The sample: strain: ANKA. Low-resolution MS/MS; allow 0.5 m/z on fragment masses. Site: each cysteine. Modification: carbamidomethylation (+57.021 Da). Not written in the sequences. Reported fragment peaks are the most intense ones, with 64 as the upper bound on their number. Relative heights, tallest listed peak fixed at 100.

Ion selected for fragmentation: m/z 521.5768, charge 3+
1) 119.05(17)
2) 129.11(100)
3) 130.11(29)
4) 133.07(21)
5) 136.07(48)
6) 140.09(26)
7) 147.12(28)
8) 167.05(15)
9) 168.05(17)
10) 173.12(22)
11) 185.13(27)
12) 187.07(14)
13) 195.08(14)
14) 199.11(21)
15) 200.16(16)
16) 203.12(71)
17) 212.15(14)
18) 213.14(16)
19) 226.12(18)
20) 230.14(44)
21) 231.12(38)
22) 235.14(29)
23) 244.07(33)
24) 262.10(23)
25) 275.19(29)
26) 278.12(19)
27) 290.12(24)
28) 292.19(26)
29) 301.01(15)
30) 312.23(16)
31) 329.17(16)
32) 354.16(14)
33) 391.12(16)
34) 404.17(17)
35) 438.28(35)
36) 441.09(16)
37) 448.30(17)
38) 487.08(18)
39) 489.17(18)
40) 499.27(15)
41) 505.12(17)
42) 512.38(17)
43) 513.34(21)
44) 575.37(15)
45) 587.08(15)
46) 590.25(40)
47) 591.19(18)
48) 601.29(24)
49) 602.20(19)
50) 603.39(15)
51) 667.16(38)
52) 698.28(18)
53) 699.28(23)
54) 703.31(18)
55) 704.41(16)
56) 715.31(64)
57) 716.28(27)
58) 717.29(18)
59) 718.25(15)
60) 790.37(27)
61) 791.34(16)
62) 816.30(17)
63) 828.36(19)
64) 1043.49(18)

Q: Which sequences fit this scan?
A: TECENTLNYYKK
P(correct): 99%

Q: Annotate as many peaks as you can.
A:
mz,ion
129.11,y1-H2O
136.07,immonium Y
147.12,y1
203.12,a2
275.19,y2
391.12,b3
438.28,y3
587.08,y9(2+)
601.29,y4
667.16,y10(2+)
715.31,y5
716.28,y5 isotope
828.36,y6
1043.49,y8

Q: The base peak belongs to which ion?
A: m/z 129.11 corresponds to y1-H2O, i.e. the last residue (K), charge 1+ after loss of water.

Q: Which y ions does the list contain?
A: y1, y2, y3, y4, y5, y6, y8, y9 and y10.

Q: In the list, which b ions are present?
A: b3.